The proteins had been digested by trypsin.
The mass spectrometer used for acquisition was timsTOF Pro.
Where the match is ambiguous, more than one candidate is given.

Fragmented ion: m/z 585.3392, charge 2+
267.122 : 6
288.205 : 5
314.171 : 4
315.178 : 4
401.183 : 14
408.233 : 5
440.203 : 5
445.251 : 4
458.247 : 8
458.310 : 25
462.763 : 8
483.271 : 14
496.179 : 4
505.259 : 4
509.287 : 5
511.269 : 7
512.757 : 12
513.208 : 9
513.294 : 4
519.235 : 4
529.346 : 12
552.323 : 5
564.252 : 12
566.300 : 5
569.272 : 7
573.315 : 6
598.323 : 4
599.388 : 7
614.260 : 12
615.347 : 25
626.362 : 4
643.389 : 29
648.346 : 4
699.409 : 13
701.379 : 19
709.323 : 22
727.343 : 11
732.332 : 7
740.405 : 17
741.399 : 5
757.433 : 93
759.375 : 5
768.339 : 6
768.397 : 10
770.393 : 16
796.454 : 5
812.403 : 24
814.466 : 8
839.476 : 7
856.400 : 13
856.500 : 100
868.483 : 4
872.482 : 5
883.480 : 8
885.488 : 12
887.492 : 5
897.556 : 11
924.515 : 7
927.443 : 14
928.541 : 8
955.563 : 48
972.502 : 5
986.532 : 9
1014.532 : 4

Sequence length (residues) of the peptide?
11 residues in total.

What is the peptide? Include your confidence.
DVVVNNAGILR (prob. 99%)

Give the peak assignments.
y2 (288.205); b3 (314.171); y4 (458.310); y5 (529.346); y6-NH3 (626.362); y6 (643.389); y7-NH3 (740.405); y7 (757.433); y8-NH3 (839.476); y8 (856.500); y9 (955.563)

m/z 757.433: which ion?
m/z 757.433 represents y7, namely the last 7 residues (NNAGILR), charge 1+.

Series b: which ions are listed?
b3.

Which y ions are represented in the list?
y2, y4, y5, y6, y7, y8 and y9.